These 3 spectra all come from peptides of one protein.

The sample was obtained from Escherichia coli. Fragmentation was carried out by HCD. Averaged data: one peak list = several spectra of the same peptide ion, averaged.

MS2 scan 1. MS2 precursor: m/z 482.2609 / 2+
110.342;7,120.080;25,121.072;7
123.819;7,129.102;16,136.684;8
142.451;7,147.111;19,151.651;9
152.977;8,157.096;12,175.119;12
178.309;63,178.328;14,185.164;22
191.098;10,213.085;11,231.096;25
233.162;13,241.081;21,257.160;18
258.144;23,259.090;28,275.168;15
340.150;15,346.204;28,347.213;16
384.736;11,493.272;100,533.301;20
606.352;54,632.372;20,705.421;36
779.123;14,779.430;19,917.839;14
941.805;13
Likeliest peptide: EEVIFAQK
Match confidence: 0.99
Annotated peaks: 120.08 [Imm-F]; 129.10 [y(1)-H2O]; 147.11 [y(1)]; 231.10 [a(2)]; 241.08 [b(2)-H2O]; 257.16 [y(2)-H2O]; 258.14 [y(2)-NH3]; 259.09 [b(2)]; 275.17 [y(2)]; 340.15 [b(3)-H2O]; 346.20 [y(3)]; 493.27 [y(4)]; 606.35 [y(5)]; 705.42 [y(6)]

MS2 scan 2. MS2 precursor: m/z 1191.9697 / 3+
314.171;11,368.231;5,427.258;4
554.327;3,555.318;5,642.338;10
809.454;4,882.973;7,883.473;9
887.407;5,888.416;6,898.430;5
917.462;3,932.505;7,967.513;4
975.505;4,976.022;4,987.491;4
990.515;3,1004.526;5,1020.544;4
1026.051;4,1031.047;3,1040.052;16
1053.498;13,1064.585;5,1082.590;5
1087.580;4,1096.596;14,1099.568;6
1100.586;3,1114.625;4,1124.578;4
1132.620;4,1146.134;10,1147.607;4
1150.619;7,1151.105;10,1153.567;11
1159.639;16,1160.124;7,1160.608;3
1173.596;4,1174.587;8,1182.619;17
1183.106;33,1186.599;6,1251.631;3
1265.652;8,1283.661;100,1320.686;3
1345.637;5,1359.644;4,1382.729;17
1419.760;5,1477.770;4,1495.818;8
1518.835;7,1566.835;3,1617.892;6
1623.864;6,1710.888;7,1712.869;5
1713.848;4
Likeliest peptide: ELALQSGLAHKGDVVVM[Oxidation]VSGALVPSGTTNTASVHVL
Match confidence: 0.98
Annotated peaks: 314.17 [b(3)]; 368.23 [y(3)]; 427.26 [b(4)]; 554.33 [y(5)]; 555.32 [b(5)]; 642.34 [b(6)]; 809.45 [b(16) 2+]; 882.97 [b(17) 2+]; 883.47 [b(9)]; 932.51 [b(18) 2+]; 967.51 [b(19)-NH3 2+]; 976.02 [b(19) 2+]; 1004.53 [b(20) 2+]; 1020.54 [b(10)]; 1031.05 [b(21)-H2O 2+]; 1040.05 [b(21) 2+]; 1087.58 [b(22)-H2O 2+]; 1096.60 [b(22) 2+]; 1099.57 [y(11)]; 1100.59 [y(11) 13C]; 1146.13 [b(23) 2+]; 1186.60 [y(12)]; 1265.65 [y(13)-H2O]; 1283.66 [y(13)]; 1320.69 [b(13)]; 1382.73 [y(14)]; 1419.76 [b(14)]; 1477.77 [y(15)-H2O]; 1495.82 [y(15)]; 1518.84 [b(15)]; 1566.84 [y(16)]; 1617.89 [b(16)]; 1623.86 [y(17)]; 1710.89 [y(18)]; 1712.87 [b(35)-H2O 2+]

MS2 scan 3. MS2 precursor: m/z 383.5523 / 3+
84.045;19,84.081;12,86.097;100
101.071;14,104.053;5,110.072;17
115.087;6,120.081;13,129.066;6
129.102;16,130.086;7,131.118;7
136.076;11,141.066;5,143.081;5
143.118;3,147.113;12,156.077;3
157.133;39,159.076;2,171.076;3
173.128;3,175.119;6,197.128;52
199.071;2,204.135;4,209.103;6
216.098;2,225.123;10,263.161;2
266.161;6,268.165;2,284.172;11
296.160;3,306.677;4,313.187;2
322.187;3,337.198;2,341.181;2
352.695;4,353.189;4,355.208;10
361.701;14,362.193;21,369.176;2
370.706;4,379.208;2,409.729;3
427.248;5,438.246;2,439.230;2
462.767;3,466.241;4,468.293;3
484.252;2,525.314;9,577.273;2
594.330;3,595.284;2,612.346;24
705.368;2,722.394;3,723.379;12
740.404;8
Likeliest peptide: E[Glu->pyro-Glu]LALQSGLAHK
Match confidence: 0.99
Annotated peaks: 84.05 [a(1)]; 84.08 [Imm-K-NH3]; 86.10 [Imm-L/I]; 101.07 [Imm-Q]; 110.07 [Imm-H]; 129.10 [y(1)-H2O]; 130.09 [y(1)-NH3]; 147.11 [y(1)]; 197.13 [a(2)]; 209.10 [int(AH)]; 216.10 [int(QS)]; 225.12 [b(2)]; 263.16 [y(5) 2+]; 266.16 [y(2)-H2O]; 268.17 [a(3)]; 284.17 [y(2)]; 296.16 [b(3)]; 306.68 [y(6) 2+]; 313.19 [int(ALQ)]; 322.19 [int(LAH)]; 337.20 [y(3)-H2O]; 355.21 [y(3)]; 361.70 [y(7)-H2O 2+]; 362.19 [y(7)-NH3 2+]; 370.71 [y(7) 2+]; 379.21 [int(GLAH)]; 427.25 [y(8) 2+]; 462.77 [y(9) 2+]; 468.29 [y(4)]; 525.31 [y(5)]; 594.33 [y(6)-H2O]; 612.35 [y(6)]; 722.39 [y(7)-H2O]; 723.38 [y(7)-NH3]; 740.40 [y(7)]

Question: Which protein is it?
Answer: Pyruvate kinase I (pykF, P0AD61).

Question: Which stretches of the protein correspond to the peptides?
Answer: EEVIFAQK (254-261), ELALQSGLAHK (435-445), ELALQSGLAHKGDVVVMVSGALVPSGTTNTASVHVL (435-470).

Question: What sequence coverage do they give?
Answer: 44 out of 470 residues (9%).